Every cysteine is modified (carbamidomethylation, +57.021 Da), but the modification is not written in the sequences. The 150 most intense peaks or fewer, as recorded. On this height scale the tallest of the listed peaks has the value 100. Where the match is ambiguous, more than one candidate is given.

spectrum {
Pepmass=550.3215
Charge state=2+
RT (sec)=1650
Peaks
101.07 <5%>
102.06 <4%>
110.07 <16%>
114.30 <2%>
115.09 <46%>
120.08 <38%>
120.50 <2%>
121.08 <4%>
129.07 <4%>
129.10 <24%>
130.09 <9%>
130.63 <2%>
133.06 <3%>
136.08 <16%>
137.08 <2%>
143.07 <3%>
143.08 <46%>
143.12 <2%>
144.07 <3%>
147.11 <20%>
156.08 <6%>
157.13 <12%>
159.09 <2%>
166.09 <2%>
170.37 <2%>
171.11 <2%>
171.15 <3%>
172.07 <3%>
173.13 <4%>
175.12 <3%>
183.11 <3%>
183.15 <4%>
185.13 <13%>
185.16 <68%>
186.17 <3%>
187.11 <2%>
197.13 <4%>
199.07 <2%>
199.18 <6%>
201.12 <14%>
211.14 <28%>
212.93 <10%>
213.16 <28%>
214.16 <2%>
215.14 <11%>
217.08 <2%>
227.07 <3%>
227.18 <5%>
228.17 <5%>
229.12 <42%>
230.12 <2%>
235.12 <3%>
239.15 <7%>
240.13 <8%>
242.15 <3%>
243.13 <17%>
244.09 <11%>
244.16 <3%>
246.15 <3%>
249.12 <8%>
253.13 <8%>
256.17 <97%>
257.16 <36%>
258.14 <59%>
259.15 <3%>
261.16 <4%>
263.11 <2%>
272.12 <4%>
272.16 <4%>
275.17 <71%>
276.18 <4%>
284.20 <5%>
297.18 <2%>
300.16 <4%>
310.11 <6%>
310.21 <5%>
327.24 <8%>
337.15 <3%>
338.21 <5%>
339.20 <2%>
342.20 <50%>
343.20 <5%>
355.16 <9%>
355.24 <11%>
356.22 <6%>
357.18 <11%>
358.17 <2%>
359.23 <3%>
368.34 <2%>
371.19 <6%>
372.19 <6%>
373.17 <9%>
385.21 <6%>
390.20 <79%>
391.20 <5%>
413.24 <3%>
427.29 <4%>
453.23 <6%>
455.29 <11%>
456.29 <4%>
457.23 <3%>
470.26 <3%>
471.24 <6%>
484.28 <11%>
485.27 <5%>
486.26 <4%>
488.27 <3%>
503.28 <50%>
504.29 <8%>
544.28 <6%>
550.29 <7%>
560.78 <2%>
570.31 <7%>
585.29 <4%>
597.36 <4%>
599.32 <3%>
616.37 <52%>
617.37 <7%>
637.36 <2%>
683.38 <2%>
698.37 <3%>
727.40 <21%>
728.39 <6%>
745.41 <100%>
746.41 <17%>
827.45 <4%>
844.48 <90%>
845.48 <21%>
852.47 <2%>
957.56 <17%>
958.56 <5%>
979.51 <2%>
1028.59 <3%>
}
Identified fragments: 147.11: y1 +K | 275.17: y2 +Q | 390.20: y3 +D | 503.28: y4 +I | 616.37: y5 +I | 745.41: y6 +E | 844.48: y7 +V | 957.56: y8 +I | 143.08: b2 +AA | 256.17: b3 +I | 355.24: b4 +V | 484.28: b5 +E | 597.36: b6 +I | 129.10: y1-H2O | 130.09: y1-NH3 | 257.16: y2-H2O | 258.14: y2-NH3 | 372.19: y3-H2O | 373.17: y3-NH3 | 485.27: y4-H2O | 486.26: y4-NH3 | 727.40: y6-H2O | 728.39: y6-NH3 | 827.45: y7-NH3 | 115.09: a2 | 228.17: a3 | 327.24: a4 | 157.13: int(AI-CO) | 185.13: int(AI) | 185.16: int(IV-CO) | 199.18: int(II-CO) | 201.12: int(VE-CO) | 213.16: int(IV) | 215.14: int(EI-CO) | 227.18: int(II) | 229.12: int(VE) | 243.13: int(EI) | 244.09: int(DQ) | 284.20: int(AIV) | 338.21: int(EII-H2O) | 342.20: int(IVE) | 356.22: int(EII) | 357.18: int(IDQ) | 413.24: int(AIVE) | 455.29: int(IVEI) | 470.26: int(IIDQ) | 471.24: int(EIID) | 101.07: immonium Q | 102.06: immonium E | 186.17: int(IV-CO) 13C | 214.16: int(IV) 13C | 230.12: int(VE) 13C | 259.15: y2-NH3 13C | 276.18: y2 13C | 343.20: int(IVE) 13C | 391.20: y3 13C | 456.29: int(IVEI) 13C | 504.29: y4 13C | 617.37: y5 13C | 746.41: y6 13C | 845.48: y7 13C | 958.56: y8 13C
Candidates:
- AAIVEIIDQK - 0.99
Mods: none; Formula: C49H86N12O16; Calculated mass: 1098.6285 Da; Intensity explained: 79%; Bonds covered: 8 of 9; Cleavage: one end was not made by the enzyme; Residues the ladder does not order: none

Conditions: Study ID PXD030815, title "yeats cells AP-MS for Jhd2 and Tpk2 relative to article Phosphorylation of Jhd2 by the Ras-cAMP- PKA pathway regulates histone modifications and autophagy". The sample derives from Saccharomyces cerevisiae. Sample conditions: material: affinity-purified protein complexes from cell lysate; medium: YPD rich medium; time: grown to OD600 1.0; extract: anti-FLAG or IgG bead affinity purification, on-bead trypsin digest. The proteins underwent trypsin digestion. Setup: Q Exactive HF, HCD.